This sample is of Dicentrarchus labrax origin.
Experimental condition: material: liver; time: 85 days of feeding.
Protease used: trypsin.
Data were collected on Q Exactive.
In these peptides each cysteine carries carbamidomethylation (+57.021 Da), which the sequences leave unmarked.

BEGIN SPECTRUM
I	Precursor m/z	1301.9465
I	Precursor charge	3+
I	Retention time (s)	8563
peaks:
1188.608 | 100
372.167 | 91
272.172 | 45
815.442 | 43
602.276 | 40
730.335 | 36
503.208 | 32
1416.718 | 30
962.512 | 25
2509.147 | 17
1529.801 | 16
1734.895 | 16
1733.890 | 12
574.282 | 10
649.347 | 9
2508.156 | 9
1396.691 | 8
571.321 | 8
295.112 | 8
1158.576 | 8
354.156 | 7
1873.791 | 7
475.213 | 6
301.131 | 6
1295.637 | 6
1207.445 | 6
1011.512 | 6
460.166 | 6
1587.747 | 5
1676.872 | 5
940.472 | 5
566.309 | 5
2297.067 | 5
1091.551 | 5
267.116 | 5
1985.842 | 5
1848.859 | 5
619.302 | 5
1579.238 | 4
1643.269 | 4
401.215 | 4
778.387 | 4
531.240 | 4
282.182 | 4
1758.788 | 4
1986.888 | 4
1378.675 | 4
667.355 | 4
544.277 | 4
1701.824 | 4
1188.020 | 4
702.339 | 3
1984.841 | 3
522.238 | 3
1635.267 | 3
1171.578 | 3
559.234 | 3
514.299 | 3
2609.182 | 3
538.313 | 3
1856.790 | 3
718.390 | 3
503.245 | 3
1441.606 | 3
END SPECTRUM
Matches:
1. AHYMVQPLAFHTPDCNCQGFIDLPEFPFGLEPR | confident
Modifications: only the fixed ones
Formula: C178H255N45O49S3
Theoretical neutral mass: 3902.8007 Da
Stretches of unproven order: A1-Y3, P7-L8, P13-Q18, D22-L23, P32-R33
Matched peaks:
272.172 → y2
401.215 → y3
514.299 → y4
571.321 → y5
718.390 → y6
815.442 → y7
962.512 → y8
1091.551 → y9
1188.608 → y10
1416.718 → y12
1529.801 → y13
1676.872 → y14
1733.890 → y15
2508.156 → y21
2609.182 → y22
1587.747 → y27^2
372.167 → b3
503.208 → b4
602.276 → b5
730.335 → b6
940.472 → b8
1011.512 → b9
1158.576 → b10
1295.637 → b11
1396.691 → b12
1188.020 → b20^2
1171.578 → y10-NH3
1579.238 → y27-NH3^2
1643.269 → y28-NH3^2
354.156 → b3-H2O
1378.675 → b12-H2O
475.213 → a4
574.282 → a5
702.339 → a6
267.116 → internal YM-CO
282.182 → internal PLA
295.112 → internal YM
301.131 → internal HY
522.238 → internal YMVQ
531.240 → internal HYMV
544.277 → internal PFGLE
566.309 → internal PLAFH
667.355 → internal PLAFHT
1734.895 → y15+i
2509.147 → y21+i